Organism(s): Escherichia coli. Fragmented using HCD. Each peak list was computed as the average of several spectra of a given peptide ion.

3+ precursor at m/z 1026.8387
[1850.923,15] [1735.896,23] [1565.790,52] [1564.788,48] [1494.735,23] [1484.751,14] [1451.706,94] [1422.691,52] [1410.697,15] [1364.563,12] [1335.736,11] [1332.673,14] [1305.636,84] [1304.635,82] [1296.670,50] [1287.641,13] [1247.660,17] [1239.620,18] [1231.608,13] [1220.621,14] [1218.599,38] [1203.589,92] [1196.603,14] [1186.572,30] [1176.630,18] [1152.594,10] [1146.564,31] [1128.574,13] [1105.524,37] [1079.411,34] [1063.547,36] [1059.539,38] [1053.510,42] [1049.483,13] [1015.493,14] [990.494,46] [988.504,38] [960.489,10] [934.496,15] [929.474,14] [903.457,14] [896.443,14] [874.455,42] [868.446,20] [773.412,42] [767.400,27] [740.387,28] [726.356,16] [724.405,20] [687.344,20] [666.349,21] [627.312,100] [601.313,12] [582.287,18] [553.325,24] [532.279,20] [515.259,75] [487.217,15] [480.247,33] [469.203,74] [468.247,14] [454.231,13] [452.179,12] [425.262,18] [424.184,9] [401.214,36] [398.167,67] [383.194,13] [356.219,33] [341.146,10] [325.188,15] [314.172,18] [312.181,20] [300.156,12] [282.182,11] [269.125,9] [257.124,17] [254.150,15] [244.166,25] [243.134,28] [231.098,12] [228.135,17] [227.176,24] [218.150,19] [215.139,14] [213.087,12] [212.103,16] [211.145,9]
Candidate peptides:
#1 ETGQALSALEDLDGLLF[Deamidated]TGSANTGYQLHR	confident
Share of listed intensity explained: 42%
From protein: N-succinylglutamate 5-semialdehyde dehydrogenase (astD, P76217)
Stretches of unproven order: E1-T2, G3-A5, L6-S7, A8-L12, G14-L15, L16-F17, G24-Y25, H28-R29
What each peak is: y2 312.181, y3 425.262, y4 553.325, y6 773.412, y7 874.455, y8 988.504, y9 1059.539, y10 1146.564, y11 1203.589, y12 1304.635, y14 1565.790, y16 1735.896, y16++ 868.446, y17 1850.923, y22++ 1196.603, y24++ 1296.670, b2 231.098, b5 487.217, b7 687.344, y10-H2O 1128.574, y11-NH3 1186.572, y12-NH3 1287.641, y21-NH3++ 1152.594, y23-NH3++ 1231.608, b2-H2O 213.087, b4-H2O 398.167, b5-H2O 469.203, b6-H2O 582.287, GQA internal 257.124, ALE internal 314.172, y12 isotope 1305.636